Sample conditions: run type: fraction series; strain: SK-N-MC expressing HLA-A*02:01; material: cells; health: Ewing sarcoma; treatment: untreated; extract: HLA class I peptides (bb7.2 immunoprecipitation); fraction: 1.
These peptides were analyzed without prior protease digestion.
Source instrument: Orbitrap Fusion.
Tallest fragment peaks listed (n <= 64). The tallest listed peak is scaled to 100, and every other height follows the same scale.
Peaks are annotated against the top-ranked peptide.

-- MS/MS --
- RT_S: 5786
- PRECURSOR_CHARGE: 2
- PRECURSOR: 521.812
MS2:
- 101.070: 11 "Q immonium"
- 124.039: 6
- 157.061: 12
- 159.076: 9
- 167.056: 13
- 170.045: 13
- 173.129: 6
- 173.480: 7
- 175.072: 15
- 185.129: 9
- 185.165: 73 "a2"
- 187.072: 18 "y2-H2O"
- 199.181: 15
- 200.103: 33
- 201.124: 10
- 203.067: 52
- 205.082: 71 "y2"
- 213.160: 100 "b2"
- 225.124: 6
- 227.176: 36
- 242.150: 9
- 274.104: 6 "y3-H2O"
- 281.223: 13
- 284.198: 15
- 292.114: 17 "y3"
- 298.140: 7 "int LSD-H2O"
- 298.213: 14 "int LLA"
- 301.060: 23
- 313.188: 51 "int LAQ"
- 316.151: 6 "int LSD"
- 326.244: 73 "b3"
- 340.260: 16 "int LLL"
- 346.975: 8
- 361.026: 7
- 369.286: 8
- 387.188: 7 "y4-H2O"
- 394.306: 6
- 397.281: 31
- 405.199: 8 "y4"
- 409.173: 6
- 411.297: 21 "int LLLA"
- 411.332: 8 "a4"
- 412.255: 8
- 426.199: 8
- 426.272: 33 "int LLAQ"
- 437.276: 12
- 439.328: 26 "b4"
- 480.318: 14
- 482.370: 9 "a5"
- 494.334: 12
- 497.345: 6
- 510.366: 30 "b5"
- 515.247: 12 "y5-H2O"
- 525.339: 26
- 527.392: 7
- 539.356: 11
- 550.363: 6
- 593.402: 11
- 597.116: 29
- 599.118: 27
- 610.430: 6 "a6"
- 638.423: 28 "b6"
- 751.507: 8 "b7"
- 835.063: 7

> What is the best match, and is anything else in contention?
VLLLAQLSDA - 99%

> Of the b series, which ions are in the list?
b2, b3, b4, b5, b6 and b7.

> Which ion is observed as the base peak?
The m/z 213.160 peak is b2, meaning the first 2 residues (VL), charge 1+.

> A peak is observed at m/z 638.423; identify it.
Assignment for m/z 638.423: b6, i.e. the first 6 residues (VLLLAQ), charge 1+.